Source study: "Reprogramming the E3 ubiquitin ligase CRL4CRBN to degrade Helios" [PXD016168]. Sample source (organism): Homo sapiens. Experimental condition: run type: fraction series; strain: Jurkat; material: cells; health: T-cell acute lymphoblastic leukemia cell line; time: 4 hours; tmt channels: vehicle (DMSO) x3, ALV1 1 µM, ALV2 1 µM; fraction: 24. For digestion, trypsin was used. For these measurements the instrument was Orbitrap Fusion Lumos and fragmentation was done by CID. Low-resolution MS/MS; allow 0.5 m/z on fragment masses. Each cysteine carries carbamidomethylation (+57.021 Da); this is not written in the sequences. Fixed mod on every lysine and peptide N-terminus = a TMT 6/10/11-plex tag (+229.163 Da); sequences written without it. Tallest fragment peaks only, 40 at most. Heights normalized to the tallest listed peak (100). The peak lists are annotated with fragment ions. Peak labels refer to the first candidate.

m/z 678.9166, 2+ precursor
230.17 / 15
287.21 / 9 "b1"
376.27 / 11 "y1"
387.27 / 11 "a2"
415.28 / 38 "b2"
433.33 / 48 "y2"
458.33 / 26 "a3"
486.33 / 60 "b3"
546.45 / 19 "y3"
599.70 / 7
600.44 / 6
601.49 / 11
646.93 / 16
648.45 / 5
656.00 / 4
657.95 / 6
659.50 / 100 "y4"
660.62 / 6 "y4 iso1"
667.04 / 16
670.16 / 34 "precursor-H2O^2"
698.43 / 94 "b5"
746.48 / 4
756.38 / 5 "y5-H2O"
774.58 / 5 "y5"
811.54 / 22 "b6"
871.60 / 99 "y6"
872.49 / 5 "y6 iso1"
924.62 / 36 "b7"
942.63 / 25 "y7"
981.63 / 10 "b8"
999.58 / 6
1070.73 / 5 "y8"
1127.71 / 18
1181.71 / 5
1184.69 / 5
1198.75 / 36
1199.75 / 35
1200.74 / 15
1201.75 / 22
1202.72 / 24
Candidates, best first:
1. GQAPDLIGK 99%
Mods: only the fixed ones | Calculated mass: 1355.8178 Da | Bonds covered: 8 of 8 | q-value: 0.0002 | Protein: Probable E3 ubiquitin-protein ligase HERC1 (HERC1, Q15751) | Protein positions: 3060-3068 | Residues whose order the peaks leave open: none